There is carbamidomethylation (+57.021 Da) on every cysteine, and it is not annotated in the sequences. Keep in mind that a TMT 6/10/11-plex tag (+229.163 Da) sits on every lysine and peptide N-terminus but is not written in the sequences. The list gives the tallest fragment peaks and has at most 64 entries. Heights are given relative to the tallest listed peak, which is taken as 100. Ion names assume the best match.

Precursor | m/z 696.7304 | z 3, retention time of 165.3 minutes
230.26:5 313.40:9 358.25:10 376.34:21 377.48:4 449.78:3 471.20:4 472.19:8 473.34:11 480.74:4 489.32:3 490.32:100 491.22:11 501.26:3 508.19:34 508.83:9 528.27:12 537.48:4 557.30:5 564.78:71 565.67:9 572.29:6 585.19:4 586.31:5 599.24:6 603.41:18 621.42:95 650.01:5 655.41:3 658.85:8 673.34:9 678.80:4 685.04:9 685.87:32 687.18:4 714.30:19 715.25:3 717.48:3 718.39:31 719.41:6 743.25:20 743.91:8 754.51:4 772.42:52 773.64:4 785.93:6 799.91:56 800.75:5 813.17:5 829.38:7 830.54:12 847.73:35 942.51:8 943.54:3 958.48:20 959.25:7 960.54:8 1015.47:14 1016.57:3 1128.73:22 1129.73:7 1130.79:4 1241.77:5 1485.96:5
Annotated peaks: 376.34 (y1) | 490.32 (y2) | 603.41 (y3) | 718.39 (y4) | 960.54 (y6) | 480.74 (y6(2+)) | 537.48 (y7(2+)) | 658.85 (y9(2+)) | 501.26 (b3) | 572.29 (b4) | 673.34 (b5) | 772.42 (b6) | 958.48 (b7) | 1015.47 (b8) | 508.19 (b8(2+)) | 1128.73 (b9) | 564.78 (b9(2+)) | 1241.77 (b10) | 621.42 (b10(2+)) | 685.87 (b11(2+)) | 743.25 (b12(2+)) | 799.91 (b13(2+)) | 358.25 (y1-H2O) | 586.31 (y3-NH3) | 829.38 (y5-H2O) | 942.51 (y6-H2O) | 528.27 (y7-H2O(2+)) | 650.01 (y9-H2O(2+)) | 655.41 (b5-H2O) | 754.51 (b6-H2O) | 473.34 (a3 or y2-NH3) | 377.48 (y1 13C) | 491.22 (y2 13C) | 719.41 (y4 13C) | 1016.57 (b8 13C) | 1129.73 (b9 13C)
Best hit: GDVATVWGLLEDINK
Estimated confidence: 0.99
Modified residues: only the fixed ones; Calculated monoisotopic mass: 2087.1669 Da; Mass error: +1.2 ppm; Backbone bonds with an ion: 12 of 14; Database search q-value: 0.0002; Protein: Calponin-homology (CH) domain-containing protein (PAPYR_3192, A0ABQ8UUY8); Residues: 396-410; Taxon: Paratrimastix pyriformis; Stretches of unproven order: G1-V3

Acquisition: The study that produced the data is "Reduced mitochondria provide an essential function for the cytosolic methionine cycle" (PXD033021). Organism(s): Paratrimastix pyriformis. The sample: material: cells; tmt channels: differential centrifugation subcellular fractions (LOPIT). Proteins were proteolysed with trypsin. Mass spectrometer Orbitrap Fusion, fragmentation CID. Fragment tolerance: 0.5 m/z.